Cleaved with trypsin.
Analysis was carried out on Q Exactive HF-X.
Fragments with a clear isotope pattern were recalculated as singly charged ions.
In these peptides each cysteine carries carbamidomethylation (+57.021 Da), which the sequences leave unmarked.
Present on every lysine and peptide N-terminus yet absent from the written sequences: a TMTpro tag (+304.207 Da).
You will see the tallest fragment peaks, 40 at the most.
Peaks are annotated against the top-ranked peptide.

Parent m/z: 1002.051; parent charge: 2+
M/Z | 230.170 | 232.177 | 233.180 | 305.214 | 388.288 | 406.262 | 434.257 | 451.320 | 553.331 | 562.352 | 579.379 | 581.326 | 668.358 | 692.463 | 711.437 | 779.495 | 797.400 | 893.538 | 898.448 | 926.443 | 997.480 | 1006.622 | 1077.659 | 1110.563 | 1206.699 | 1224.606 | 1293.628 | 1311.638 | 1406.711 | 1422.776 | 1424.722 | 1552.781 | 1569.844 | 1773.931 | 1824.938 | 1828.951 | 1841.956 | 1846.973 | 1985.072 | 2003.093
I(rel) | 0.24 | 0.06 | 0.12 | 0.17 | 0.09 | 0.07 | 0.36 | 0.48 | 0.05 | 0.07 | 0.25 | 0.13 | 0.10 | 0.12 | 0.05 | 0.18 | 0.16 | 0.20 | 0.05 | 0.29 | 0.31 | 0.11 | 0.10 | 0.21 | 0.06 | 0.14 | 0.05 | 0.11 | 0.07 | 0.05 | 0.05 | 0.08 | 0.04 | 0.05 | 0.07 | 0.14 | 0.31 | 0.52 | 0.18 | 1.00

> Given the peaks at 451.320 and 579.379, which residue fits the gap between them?
The step is 128.059; glutamine (Q) has residue mass 128.059 and matches it.

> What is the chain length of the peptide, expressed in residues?
12 residues long.

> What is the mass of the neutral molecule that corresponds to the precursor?
Result 2002.087 Da; calc: (m/z − 1.00728) × 2.

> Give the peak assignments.
y1	451.32
y2	579.38
y3	692.46
y4	779.50
y5	893.54
y6	1006.62
y7	1077.66
y8	1206.70
y10	1422.78
y11	1569.84
b1	434.26
b2	581.33
b3	668.36
b4	797.40
b5	926.44
b6	997.48
b7	1110.56
b8	1224.61
b9	1311.64
b10	1424.72
b11	1552.78
y2-NH3	562.35
b9-H2O	1293.63
b10-H2O	1406.71
a1	406.26
a2	553.33
a5	898.45
p	2003.09
cleaved tag	305.21

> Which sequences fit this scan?
1. EFSEEALNSLQK (confidence 99%)

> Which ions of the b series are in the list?
b1, b2, b3, b4, b5, b6, b7, b8, b9, b10 and b11.